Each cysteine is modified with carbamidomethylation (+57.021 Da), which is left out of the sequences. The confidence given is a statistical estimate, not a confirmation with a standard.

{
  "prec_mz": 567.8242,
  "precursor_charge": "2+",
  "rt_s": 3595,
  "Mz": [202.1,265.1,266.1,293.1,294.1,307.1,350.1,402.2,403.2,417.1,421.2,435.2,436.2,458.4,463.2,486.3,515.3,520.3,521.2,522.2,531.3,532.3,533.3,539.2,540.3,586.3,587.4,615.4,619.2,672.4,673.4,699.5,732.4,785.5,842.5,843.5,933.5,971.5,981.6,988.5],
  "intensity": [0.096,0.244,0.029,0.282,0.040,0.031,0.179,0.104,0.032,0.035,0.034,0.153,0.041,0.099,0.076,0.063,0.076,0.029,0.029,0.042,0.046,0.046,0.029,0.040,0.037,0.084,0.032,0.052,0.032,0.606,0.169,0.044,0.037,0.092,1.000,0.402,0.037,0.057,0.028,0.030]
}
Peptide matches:
  YEGLGELLLK: high, 99%
Mods: none; Formula: C53H87N11O16; Precursor mass error: +0.5 ppm; Share of listed intensity explained: 74%; Bond coverage: 7 of 9; Species: Trypanosoma cruzi
Peak identities: y4 (486.3), y5 (615.4), y6 (672.4), y7 (785.5), y8 (842.5), y9 (971.5), b2 (293.1), b3 (350.1), b4 (463.2), b5 (520.3), b9 (988.5), a2 (265.1), a4 (435.2), y6 M+1 (673.4), y8 M+1 (843.5)

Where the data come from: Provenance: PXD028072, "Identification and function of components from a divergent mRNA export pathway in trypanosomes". The specimen is from Trypanosoma cruzi Dm28c. Recorded for this sample: strain: Dm28c; treatment: pull-down bait TcSub2. Proteins were digested with trypsin. Measured on LTQ Orbitrap XL ETD. Fragment m/z values are accurate only to about 0.5.